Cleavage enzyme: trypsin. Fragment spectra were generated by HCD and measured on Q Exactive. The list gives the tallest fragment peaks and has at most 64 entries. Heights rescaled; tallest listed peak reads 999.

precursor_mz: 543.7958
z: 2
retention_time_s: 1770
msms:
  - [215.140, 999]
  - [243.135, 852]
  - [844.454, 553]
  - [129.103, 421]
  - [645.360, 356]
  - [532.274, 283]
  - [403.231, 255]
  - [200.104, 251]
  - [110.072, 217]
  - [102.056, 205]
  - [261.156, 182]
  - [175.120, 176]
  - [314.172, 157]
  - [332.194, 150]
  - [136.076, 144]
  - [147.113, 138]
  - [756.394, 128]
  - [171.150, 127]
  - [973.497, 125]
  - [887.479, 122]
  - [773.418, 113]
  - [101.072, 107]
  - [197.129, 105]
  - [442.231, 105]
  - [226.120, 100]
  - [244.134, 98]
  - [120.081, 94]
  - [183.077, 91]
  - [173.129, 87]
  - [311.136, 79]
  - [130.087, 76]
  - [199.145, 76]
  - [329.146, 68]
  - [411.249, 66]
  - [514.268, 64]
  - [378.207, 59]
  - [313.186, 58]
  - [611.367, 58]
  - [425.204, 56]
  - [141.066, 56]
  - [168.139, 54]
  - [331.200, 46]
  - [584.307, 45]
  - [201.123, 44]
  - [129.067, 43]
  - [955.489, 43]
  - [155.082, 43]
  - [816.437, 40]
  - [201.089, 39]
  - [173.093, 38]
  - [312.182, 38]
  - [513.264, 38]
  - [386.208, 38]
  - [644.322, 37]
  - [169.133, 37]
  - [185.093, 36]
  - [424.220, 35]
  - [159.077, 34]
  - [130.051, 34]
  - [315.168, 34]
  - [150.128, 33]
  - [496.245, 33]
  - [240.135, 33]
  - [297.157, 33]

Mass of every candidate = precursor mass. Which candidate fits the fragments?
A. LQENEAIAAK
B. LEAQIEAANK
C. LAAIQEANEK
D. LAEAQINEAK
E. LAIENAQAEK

Final answer: B, LEAQIEAANK. b and y ions matched in the spectrum: 2 for A, 12 for B, 2 for C, 5 for D and 2 for E.

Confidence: secure
Marked peaks: immonium Q = 101.07; immonium E = 102.06; y1-H2O = 129.10; y1-NH3 = 130.09; y1 = 147.11; internal EA-CO = 173.09; internal EA-H2O = 183.08; internal AQ = 200.10; internal EA = 201.09; a2 = 215.14; b2 = 243.14; y2 = 261.16; internal EAQ-H2O = 311.14; internal AQI = 313.19; b3 = 314.17; y3-NH3 = 315.17; internal EAQ = 329.15; y3 = 332.19; y7-H2O++ = 378.21; y4-NH3 = 386.21; y4 = 403.23; b4-H2O = 424.22; b4-NH3 = 425.20; b4 = 442.23; y5-H2O = 514.27; y5 = 532.27; y6 = 645.36; y7-NH3 = 756.39; y7 = 773.42; y8 = 844.45; y9-H2O = 955.49; y9 = 973.50